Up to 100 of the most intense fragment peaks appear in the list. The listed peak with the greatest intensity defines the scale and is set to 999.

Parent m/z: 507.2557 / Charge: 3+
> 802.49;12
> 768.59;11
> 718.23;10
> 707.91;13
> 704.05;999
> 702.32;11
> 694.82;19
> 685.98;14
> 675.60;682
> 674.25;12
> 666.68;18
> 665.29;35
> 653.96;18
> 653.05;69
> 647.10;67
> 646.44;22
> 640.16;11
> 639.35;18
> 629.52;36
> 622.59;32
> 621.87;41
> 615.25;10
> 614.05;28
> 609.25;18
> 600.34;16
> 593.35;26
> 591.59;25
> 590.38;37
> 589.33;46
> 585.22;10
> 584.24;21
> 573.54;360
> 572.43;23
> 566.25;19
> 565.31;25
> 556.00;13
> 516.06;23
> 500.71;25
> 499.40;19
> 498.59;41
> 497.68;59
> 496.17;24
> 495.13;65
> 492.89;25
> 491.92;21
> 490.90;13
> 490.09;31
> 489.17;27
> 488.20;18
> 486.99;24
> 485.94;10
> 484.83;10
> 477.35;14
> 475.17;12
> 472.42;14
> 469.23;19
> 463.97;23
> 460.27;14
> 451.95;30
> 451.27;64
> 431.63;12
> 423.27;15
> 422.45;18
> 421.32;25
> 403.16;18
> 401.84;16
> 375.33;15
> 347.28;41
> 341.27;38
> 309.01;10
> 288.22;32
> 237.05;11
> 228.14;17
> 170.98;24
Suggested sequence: IGGFN(deam)EVHVDYIR
Probability: 75%
Also possible: another sequence or form (prob. 25%)
Measured neutral mass: 1518.745 Da
Labelled peaks: b2 = 170.98; y2 = 288.22; b5 = 490.09; b5 iso1 = 490.90; y9++ = 573.54; y5 = 665.29; y11++ = 675.60; y12++ = 704.05

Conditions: The study covers Bathymodiolus thermophilus and Bathymodiolus azoricus. Conditions of this sample: material: gill tissue. The digest was prepared with trypsin. Expect fragment mass errors of up to 0.5 m/z.